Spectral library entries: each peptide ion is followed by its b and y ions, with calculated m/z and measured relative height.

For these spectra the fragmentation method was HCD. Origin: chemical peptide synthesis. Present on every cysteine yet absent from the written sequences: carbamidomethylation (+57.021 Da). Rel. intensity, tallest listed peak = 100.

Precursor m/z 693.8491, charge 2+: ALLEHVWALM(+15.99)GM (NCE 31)
[150.058,19] [y1]
[185.128,17] [b2]
[207.080,43] [y2]
[298.213,5] [b3]
[354.115,76] [y3]
[425.235,3] [b7++]
[427.255,3] [b4]
[460.753,14] [b8++]
[467.199,17] [y4]
[517.295,7] [b9++]
[538.236,7] [y5]
[564.314,25] [b5]
[590.813,7] [b10++]
[619.324,3] [b11++]
[663.382,60] [b6]
[724.316,4] [y6]
[849.462,42] [b7]
[920.499,100] [b8]
[960.443,2] [y8]
[1033.583,71] [b9]
[1089.486,2] [y9]
[1180.618,17] [b10]
[1202.570,4] [y10]
[1237.640,5] [b11]

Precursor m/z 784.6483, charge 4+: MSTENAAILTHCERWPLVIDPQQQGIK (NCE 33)
[147.113,13] [y1]
[219.080,15] [b2]
[260.197,3] [y2]
[317.218,11] [y3]
[320.127,3] [b3]
[399.727,13] [y7++]
[445.277,11] [y4]
[457.241,1] [y8++]
[573.336,10] [y5]
[701.394,4] [y6]
[773.407,2] [y19+++]
[798.447,100] [y7]
[834.781,1] [y21+++]
[858.460,3] [y22+++]
[896.474,6] [y23+++]
[900.911,1] [b15++]
[903.997,2] [y15++]
[913.474,16] [y8]
[931.455,1] [b9]
[940.458,3] [b24+++]
[984.012,8] [y16++]
[1026.558,11] [y9]
[1032.503,2] [b10]
[1052.542,13] [y17++]
[1055.514,2] [b18++]
[1103.065,10] [y18++]
[1125.626,5] [y10]
[1159.607,12] [y19++]
[1169.562,8] [b11]
[1169.570,8] [b20++]
[1216.149,6] [y20++]
[1238.710,2] [y11]
[1251.668,6] [y21++]
[1335.763,5] [y12]
[1344.208,2] [y23++]

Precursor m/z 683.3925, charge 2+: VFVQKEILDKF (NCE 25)
[166.086,57] [y1]
[247.144,100] [b2]
[294.181,52] [y2]
[346.213,15] [b3]
[409.208,23] [y3]
[474.271,14] [b4]
[522.292,17] [y4]
[560.324,48] [y9++]
[600.853,62] [b10++]
[633.858,32] [y10++]
[635.376,14] [y5]
[731.409,24] [b6]
[764.419,13] [y6]
[844.493,36] [b7]
[892.514,32] [y7]
[957.577,34] [b8]
[1020.572,42] [y8]
[1072.604,61] [b9]
[1119.641,56] [y9]

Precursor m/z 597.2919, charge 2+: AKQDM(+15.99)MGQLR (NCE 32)
[175.119,50] [y1]
[200.139,75] [b2]
[288.203,11] [y2]
[328.198,29] [b3]
[443.225,13] [b4]
[473.283,45] [y4]
[497.726,12] [y8++]
[510.236,13] [b9++]
[561.773,35] [y9++]
[604.324,42] [y5]
[751.359,38] [y6]
[866.386,76] [y7]
[994.444,100] [y8]
[1019.465,11] [b9]

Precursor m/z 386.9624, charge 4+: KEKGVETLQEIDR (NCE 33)
[175.119,100] [y1]
[202.119,1] [y3++]
[271.668,1] [b5++]
[290.146,28] [y2]
[336.190,2] [b6++]
[386.714,15] [b7++]
[387.211,32] [y6++]
[403.230,23] [y3]
[443.256,7] [b8++]
[443.261,7] [b4]
[507.285,2] [b9++]
[532.273,17] [y4]
[660.331,5] [y5]
[671.372,6] [b6]
[772.420,6] [b7]
[773.415,2] [y6]

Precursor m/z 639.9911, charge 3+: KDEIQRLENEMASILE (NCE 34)
[148.060,100] [y1]
[244.129,7] [b2]
[261.145,86] [y2]
[373.172,2] [b3]
[374.229,1] [y3]
[486.256,2] [b4]
[506.775,3] [b8++]
[563.796,8] [b9++]
[614.314,11] [b5]
[628.318,66] [b10++]
[663.338,5] [y6]
[693.838,44] [b11++]
[729.356,59] [b12++]
[770.416,6] [b6]
[772.872,90] [b13++]
[829.414,18] [b14++]
[883.500,6] [b7]
[885.956,3] [b15++]
[1012.542,7] [b8]
[1126.585,3] [b9]
[1255.628,5] [b10]
[1386.668,1] [b11]

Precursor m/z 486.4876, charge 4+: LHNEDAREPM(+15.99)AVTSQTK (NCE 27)
[147.113,2] [y1]
[232.129,1] [y4++]
[248.160,5] [y2]
[251.150,15] [b2]
[282.653,4] [y5++]
[305.135,1] [b5++]
[322.486,2] [b8+++]
[332.187,2] [y6++]
[354.837,5] [b9+++]
[365.193,2] [b3]
[376.219,3] [y3]
[403.849,15] [b10+++]
[418.704,1] [b7++]
[427.528,1] [b11+++]
[463.251,14] [y4]
[483.225,35] [b8++]
[489.750,1] [y9++]
[494.233,6] [b13+++]
[494.236,6] [b4]
[523.244,1] [b14+++]
[531.752,29] [b9++]
[564.299,100] [y5]
[605.269,53] [b10++]
[609.263,12] [b5]
[640.788,66] [b11++]
[663.367,9] [y6]
[667.840,1] [y12++]
[680.300,1] [b6]
[690.322,3] [b12++]
[734.404,9] [y7]
[965.444,1] [b8]

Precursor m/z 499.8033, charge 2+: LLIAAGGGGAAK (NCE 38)
[147.113,22] [y1]
[218.150,9] [y2]
[227.175,87] [b2]
[289.187,4] [y3]
[340.259,9] [b3]
[346.208,7] [y4]
[403.230,7] [y5]
[411.297,3] [b4]
[460.251,10] [y6]
[517.273,51] [y7]
[588.310,69] [y8]
[659.347,100] [y9]
[772.431,66] [y10]
[885.515,7] [y11]

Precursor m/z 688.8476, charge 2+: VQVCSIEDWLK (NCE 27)
[147.113,4] [y1]
[228.134,84] [b2]
[260.197,4] [y2]
[327.203,15] [b3]
[446.276,7] [y3]
[487.233,3] [b4]
[525.750,5] [y8++]
[561.303,7] [y4]
[574.265,1] [b5]
[575.284,7] [y9++]
[639.313,5] [y10++]
[687.349,1] [b6]
[690.346,12] [y5]
[803.430,7] [y6]
[890.462,27] [y7]
[931.419,1] [b8]
[1050.492,59] [y8]
[1117.498,1] [b9]
[1149.561,100] [y9]
[1277.620,1] [y10]

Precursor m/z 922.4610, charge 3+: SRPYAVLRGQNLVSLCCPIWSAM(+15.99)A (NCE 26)
[237.090,94] [y2]
[308.127,40] [y3]
[395.159,25] [y4]
[581.239,46] [y5]
[678.381,11] [b12++]
[727.915,46] [b13++]
[771.431,14] [b14++]
[827.973,31] [b15++]
[907.988,31] [b16++]
[951.406,8] [y8]
[988.004,48] [b17++]
[1093.072,100] [b19++]
[1229.628,28] [b21++]
[1265.146,32] [b22++]

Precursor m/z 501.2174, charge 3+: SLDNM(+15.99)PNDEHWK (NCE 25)
[147.113,3] [y1]
[201.123,25] [b2]
[235.629,1] [y3++]
[300.150,1] [y4++]
[316.150,3] [b3]
[333.192,6] [y2]
[357.664,1] [y5++]
[414.685,1] [y6++]
[430.193,1] [b4]
[463.212,10] [y7++]
[470.251,2] [y3]
[536.729,12] [y8++]
[577.229,2] [b5]
[585.230,2] [b10++]
[593.751,13] [y9++]
[599.294,2] [y4]
[651.264,100] [y10++]
[678.270,1] [b11++]
[707.806,5] [y11++]
[714.321,2] [y5]
[828.363,1] [y6]
[903.351,1] [b8]
[925.416,24] [y7]
[1072.452,1] [y8]

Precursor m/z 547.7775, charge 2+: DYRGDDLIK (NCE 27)
[147.113,39] [y1]
[260.197,10] [y2]
[279.098,1] [b2]
[361.641,1] [b6++]
[373.281,12] [y3]
[408.732,1] [y7++]
[418.183,2] [b7++]
[435.199,1] [b3]
[474.725,1] [b8++]
[488.308,6] [y4]
[490.264,100] [y8++]
[492.220,1] [b4]
[603.335,1] [y5]
[607.247,11] [b5]
[660.356,2] [y6]
[722.274,26] [b6]
[835.358,34] [b7]
[948.442,28] [b8]

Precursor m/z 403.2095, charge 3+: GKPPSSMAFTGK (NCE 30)
[147.113,43] [y1]
[186.124,41] [b2]
[204.134,57] [y2]
[262.147,3] [y5++]
[283.176,11] [b3]
[305.182,100] [y3]
[452.250,68] [y4]
[467.261,5] [b5]
[511.752,18] [y10++]
[523.287,88] [y5]
[554.293,38] [b6]
[654.328,20] [y6]
[685.334,18] [b7]
[741.360,13] [y7]
[756.371,4] [b8]
[828.392,12] [y8]
[925.445,12] [y9]

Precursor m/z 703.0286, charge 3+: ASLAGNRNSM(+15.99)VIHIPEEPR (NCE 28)
[175.119,4] [y1]
[272.172,56] [y2]
[401.214,4] [y3]
[439.230,13] [y7++]
[495.772,4] [y8++]
[509.740,11] [b10++]
[559.275,13] [b11++]
[627.310,100] [y5]
[662.340,4] [y11++]
[684.346,79] [b13++]
[719.361,3] [y12++]
[740.394,29] [y6]
[740.888,55] [b14++]
[853.936,4] [b16++]
[854.433,8] [y14++]
[877.453,38] [y7]
[882.944,12] [y15++]
[918.457,55] [b17++]
[918.463,55] [y16++]
[975.005,5] [y17++]
[990.537,6] [y8]
[1018.521,3] [y18++]
[1117.542,12] [b11]
[1230.626,22] [b12]